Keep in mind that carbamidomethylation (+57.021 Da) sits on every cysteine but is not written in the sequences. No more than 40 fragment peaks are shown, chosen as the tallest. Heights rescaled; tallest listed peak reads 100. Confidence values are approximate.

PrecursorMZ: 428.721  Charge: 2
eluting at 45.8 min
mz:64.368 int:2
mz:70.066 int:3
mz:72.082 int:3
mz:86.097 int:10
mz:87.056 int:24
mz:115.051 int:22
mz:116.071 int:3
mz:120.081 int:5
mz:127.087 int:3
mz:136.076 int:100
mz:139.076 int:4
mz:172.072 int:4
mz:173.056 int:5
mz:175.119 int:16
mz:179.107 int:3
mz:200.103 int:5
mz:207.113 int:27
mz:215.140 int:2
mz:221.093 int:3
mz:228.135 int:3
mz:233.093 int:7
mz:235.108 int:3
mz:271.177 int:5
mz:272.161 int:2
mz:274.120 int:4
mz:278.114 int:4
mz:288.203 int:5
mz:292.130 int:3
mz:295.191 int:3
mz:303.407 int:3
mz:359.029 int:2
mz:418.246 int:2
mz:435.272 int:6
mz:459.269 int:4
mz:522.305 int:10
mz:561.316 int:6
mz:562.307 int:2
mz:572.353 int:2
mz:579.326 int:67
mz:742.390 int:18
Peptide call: (+43.01)-AYGSFLR
Confidence: probable
Elemental formula: C39H57N11O11
Bond coverage: 6 of 6
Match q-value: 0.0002
Protein's organism: Candidatus Nitrospira
Precursor neutral mass: 855.427 Da
Order not shown by the fragments: none
Ion assignments:
* 86.10 = L/I immonium
* 87.06 = a1
* 115.05 = b1
* 120.08 = F immonium
* 136.08 = Y immonium
* 175.12 = y1
* 207.11 = int SF-28
* 221.09 = int YG
* 235.11 = int SF
* 271.18 = y2-17
* 274.12 = int GSF-18
* 278.11 = b2
* 288.20 = y2
* 292.13 = int GSF
* 418.25 = y3-17
* 435.27 = y3
* 522.31 = y4
* 561.32 = y5-18
* 579.33 = y5
* 742.39 = y6

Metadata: Origin (species): Candidatus Nitrospira inopinata. Digestion protease: trypsin. The mass spectrometer used was Q Exactive HF, with HCD as the fragmentation method.